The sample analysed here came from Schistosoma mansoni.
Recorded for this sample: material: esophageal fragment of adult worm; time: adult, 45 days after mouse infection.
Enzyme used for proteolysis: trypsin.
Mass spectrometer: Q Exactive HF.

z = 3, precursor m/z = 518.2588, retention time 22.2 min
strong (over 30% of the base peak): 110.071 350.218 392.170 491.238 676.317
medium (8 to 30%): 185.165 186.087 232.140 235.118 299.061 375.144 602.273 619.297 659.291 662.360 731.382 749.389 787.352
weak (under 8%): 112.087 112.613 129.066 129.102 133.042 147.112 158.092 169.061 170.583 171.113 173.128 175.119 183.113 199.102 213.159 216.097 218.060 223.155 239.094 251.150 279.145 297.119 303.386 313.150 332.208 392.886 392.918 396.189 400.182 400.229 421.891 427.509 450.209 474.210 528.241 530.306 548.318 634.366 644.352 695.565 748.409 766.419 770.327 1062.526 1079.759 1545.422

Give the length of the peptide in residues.
The peptide has 14 residues.

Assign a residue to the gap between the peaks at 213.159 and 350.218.
Difference 137.059, in line with histidine (H) (residue mass 137.059).

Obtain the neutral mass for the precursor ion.
1551.755 Da, the result of (m/z minus 1.00728) times 3.

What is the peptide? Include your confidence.
VIHPTNSQGQVC(cam)GR
Reliability: 99%

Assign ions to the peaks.
110.071 is imm(H), 112.087 is imm(R-NH3), 133.042 is imm(C(cam)), 158.092 is y1-NH3+, 175.119 is y1+, 185.165 is a2+, 186.087 is internal-QG, 213.159 is b2+, 216.097 is internal-TN, 218.060 is internal-C(cam)G, 223.155 is internal-IH-CO, 232.140 is y2+, 235.118 is internal-HP, 251.150 is internal-IH, 313.150 is internal-PTN, 332.208 is b3-H2O+, 350.218 is b3+, 375.144 is y3-NH3+, 392.170 is y3+, 400.182 is internal-PTNS, 450.209 is internal-HPTN, 474.210 is y4-NH3+, 491.238 is y4+, 528.241 is internal-PTNSQ, 530.306 is b5-H2O+, 548.318 is b5+, 602.273 is y11++, 619.297 is y5+, 634.366 is a6+, 644.352 is b6-H2O+, 659.291 is y6-NH3+, 662.360 is b6+, 676.317 is y6+, 731.382 is b7-H2O+, 749.389 is b7+, 787.352 is y7-NH3+, 1062.526 is b10+

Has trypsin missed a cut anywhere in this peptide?
There are none.

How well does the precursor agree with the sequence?
-2.0 ppm, based on a calculated m/z of 518.2598.

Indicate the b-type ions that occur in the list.
b2, b3, b5, b6, b7 and b10.